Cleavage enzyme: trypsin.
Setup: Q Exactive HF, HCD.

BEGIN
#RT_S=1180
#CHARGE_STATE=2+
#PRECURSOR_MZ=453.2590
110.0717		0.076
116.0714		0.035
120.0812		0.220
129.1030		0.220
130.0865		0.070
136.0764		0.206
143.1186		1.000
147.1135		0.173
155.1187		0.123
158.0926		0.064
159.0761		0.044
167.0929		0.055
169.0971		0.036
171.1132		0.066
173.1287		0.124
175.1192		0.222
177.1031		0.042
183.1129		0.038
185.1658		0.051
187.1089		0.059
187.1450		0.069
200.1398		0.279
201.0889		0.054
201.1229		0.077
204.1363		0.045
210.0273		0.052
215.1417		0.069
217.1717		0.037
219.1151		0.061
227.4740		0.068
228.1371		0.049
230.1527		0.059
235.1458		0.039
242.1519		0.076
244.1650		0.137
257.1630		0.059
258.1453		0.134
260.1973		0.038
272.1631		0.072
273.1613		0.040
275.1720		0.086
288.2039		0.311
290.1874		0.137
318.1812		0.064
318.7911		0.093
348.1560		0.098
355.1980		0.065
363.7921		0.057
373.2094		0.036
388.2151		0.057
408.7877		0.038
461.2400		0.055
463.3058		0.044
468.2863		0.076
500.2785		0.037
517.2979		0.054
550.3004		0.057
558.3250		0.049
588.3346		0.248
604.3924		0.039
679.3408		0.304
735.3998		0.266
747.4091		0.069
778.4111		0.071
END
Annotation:
- a1, 143.12
- y6, 735.40
- y5, 588.33
- y1-H2O, 129.10
- imm F, 120.08
- y1, 147.11
- a2, 290.19
- y2-NH3, 258.15
- int FAE, 348.16
- y2, 275.17
- y1-NH3, 130.09
- b1, 171.11
- b2, 318.18
- y2-H2O, 257.16
- int FAEL, 461.24
- y4, 517.30
- y4-NH3, 500.28
Possible sequences:
1. [Carbamidomethyl]-IFAELQK (85%)
Precursor mass error: +1.8 ppm; Cleavages seen: 5 of 6; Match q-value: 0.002; Neutral mass: 904.503 Da